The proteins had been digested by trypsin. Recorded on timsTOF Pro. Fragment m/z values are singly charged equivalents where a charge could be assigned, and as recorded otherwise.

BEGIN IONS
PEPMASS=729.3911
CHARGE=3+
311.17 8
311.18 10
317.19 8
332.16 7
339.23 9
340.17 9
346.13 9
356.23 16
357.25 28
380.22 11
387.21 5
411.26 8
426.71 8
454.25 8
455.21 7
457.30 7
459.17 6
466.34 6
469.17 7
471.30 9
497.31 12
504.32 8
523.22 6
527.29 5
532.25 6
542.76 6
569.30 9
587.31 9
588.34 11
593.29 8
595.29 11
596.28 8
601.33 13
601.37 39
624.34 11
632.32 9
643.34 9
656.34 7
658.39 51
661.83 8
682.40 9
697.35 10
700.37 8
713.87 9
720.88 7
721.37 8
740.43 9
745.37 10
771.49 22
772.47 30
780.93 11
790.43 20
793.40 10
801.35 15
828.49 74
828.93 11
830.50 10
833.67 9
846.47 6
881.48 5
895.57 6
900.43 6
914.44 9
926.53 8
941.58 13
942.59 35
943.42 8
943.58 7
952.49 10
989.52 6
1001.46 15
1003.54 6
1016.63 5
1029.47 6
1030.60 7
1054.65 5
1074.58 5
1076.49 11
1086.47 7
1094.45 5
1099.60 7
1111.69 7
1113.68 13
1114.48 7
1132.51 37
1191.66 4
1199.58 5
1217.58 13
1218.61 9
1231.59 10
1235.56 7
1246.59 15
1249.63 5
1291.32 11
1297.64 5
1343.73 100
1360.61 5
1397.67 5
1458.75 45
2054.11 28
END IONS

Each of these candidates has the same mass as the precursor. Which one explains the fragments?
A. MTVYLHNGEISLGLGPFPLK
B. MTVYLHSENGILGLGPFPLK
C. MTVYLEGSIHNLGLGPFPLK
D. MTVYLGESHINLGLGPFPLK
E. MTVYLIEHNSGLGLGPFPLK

B

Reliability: 99%
Ions assigned: 357.25 [y3], 504.32 [y4], 601.37 [y5], 658.39 [y6], 771.49 [y7], 828.49 [y8], 941.58 [y9], 471.30 [y9 2+], 1054.65 [y10], 1111.69 [y11], 846.47 [y16 2+], 332.16 [b3], 745.37 [b6], 1132.51 [b10], 793.40 [b15 2+], 339.23 [y3-H2O], 780.93 [y15-H2O 2+], 943.42 [b8-H2O], 1114.48 [b10-H2O], 1397.67 [b13-H2O]